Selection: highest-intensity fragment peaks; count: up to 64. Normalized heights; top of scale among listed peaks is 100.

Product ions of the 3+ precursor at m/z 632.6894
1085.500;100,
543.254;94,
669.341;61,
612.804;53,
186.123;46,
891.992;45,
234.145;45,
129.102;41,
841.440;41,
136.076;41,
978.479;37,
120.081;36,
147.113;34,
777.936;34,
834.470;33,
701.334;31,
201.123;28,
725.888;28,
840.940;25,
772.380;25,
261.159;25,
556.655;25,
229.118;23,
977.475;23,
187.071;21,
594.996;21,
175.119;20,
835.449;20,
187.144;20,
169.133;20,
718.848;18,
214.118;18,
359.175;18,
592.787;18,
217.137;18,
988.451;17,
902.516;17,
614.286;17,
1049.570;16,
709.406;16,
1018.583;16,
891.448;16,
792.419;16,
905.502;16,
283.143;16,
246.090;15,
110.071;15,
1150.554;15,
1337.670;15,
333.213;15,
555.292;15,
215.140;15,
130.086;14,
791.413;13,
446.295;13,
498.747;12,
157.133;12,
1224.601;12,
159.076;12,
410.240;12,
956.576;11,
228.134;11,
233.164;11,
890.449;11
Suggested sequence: IDLHRPYVDDIILVSK [0.99]
Modified residues: none | Molecular formula: C87H142N22O25 | Share of listed intensity explained: 40% | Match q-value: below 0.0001 | Neutral mass: 1895.046 Da | Residues whose order the peaks leave open: R5-V8
Assignments: 110.071 immonium H, 129.102 y1-18, 130.086 y1-17, 136.076 immonium Y, 147.113 y1, 201.123 a2, 215.140 y4-17(2+), 229.118 b2, 234.145 y2, 333.213 y3, 446.295 y4, 555.292 b9(2+), 556.655 y14(3+), 594.996 y15(3+), 612.804 b10(2+), 669.341 b11(2+), 709.406 y12(2+), 725.888 b12(2+), 777.936 y13(2+), 834.470 y14(2+), 891.992 y15(2+), 902.516 y8, 1224.601 b10

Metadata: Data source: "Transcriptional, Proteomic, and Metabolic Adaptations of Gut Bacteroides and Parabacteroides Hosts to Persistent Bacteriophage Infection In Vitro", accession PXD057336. The proteins underwent trypsin digestion. For these measurements the instrument was Orbitrap Exploris 480 and fragmentation was done by HCD.